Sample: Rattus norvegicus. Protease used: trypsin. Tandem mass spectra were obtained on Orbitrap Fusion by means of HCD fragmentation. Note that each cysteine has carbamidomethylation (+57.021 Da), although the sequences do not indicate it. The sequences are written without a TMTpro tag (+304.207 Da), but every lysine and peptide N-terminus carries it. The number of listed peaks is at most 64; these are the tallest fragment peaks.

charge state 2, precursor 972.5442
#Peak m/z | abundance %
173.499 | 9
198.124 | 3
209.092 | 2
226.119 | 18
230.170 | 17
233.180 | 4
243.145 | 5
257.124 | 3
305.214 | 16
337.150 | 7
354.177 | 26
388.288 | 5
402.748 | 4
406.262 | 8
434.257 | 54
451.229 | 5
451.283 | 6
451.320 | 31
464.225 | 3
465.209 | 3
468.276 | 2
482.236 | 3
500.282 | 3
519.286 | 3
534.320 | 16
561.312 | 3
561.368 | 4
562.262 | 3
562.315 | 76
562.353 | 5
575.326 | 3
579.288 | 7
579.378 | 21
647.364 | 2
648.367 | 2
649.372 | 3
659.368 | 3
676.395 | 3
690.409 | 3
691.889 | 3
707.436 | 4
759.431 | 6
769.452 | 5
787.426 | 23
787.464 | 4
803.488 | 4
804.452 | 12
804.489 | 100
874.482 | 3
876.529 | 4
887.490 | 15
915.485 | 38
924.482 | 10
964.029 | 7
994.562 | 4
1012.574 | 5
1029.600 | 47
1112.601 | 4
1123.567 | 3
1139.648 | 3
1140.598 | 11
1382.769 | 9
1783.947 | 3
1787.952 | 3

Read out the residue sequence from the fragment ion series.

From precursor m/z 972.5442 and charge 2+, the neutral mass comes to 1943.074 Da.

The y ladder begins at 19.018 (water plus a proton) and is read from the C-terminus:
y1 451.320: +432.302 = K(+304.21)
y2 579.378: +128.058 = Q
y3 707.436: +128.058 = Q
y4 804.489: +97.053 = P
y6 1029.600: +225.111 = perhaps P + Q (order unknown)
y(n) 1382.769: +353.169 = an unread stretch
Final y -> MH+: 561.31 = perhaps A + W, or E + Q, after taking off the terminal +304.21 (order unknown)

From a start of one proton (1.007), the b ions read from the N-terminal end:
b1 434.257: +433.250 = E with the terminal +304.21
b2 562.315: +128.058 = Q
b3 659.368: +97.053 = P
b4 787.426: +128.058 = Q
b5 915.485: +128.059 = Q
b7 1140.598: +225.113 = perhaps P + Q (order unknown)

Together the steps give EQPQQ[225.113]PQQK, with each open stretch written as its mass.

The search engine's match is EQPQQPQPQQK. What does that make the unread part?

225.113 Da is PQ, whose residues add up to 225.111.
Calculated mass 1943.072 Da; observed 1943.074 Da.

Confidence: confident
Ions assigned:
- 198.124: internal QP-CO
- 226.119: internal QP
- 257.124: internal QQ
- 305.214: whole tag
- 354.177: internal QPQ
- 406.262: a1
- 434.257: b1
- 451.229: internal PQQP
- 451.320: y1
- 482.236: internal QPQQ
- 534.320: a2
- 561.368: y2-H2O
- 562.315: b2
- 562.353: y2-NH3
- 579.288: internal PQQPQ
- 579.378: y2
- 659.368: b3
- 690.409: y3-NH3
- 691.889: y9 2+
- 707.436: y3
- 759.431: a4
- 787.426: b4
- 787.464: y4-NH3
- 804.489: y4
- 887.490: a5
- 915.485: b5
- 964.029: parent-NH3 2+
- 1012.574: y6-NH3
- 1029.600: y6
- 1112.601: a7
- 1123.567: b7-NH3
- 1140.598: b7
- 1382.769: y9